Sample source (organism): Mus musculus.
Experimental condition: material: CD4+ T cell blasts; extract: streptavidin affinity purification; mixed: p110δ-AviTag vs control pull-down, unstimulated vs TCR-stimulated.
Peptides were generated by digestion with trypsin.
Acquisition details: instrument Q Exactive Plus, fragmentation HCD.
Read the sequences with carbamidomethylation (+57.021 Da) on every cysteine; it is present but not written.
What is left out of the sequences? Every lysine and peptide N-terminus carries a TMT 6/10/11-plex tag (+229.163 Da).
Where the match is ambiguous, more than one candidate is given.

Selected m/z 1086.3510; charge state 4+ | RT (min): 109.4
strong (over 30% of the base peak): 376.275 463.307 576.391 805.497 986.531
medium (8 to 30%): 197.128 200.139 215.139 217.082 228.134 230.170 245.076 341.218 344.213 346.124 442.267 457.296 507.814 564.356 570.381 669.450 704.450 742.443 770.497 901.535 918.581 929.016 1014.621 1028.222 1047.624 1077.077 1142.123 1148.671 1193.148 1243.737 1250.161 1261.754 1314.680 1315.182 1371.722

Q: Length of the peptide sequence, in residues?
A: Its length is 34 residues.

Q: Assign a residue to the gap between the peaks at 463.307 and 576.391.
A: The two peaks differ by 113.084; this matches leucine or isoleucine (L/I), residue mass 113.084.

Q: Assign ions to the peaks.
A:
TL-H2O internal	197.128
LN-CO internal	200.139
TL internal	215.139
TD internal	217.082
LN internal	228.134
whole tag	230.170
DE internal	245.076
LLN internal	341.218
b1	344.213
TDE internal	346.124
y1	376.275
NILT internal	442.267
b2	457.296
y2	463.307
b3	570.381
y3	576.391
b4	669.450
y4	704.450
b5	770.497
y5	805.497
b6	901.535
y6	918.581
b14 2+	929.016
b15 2+	986.531
b7	1014.621
y7	1047.624
b17-NH3 2+	1077.077
b18 2+	1142.123
y8	1148.671
y9-H2O	1243.737
b20 2+	1250.161
y9	1261.754
b21 2+	1314.680
b21 2+ isotope	1315.182

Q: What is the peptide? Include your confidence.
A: NLLVTMLIDQLCGRDPTLTDELLNILTELTQLSK (99%)

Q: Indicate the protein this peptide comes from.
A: Acetyl-CoA carboxylase 1 (Acaca, Q5SWU9), residues 1037 to 1070.

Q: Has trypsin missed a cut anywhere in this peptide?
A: Uncut after R14; total 1.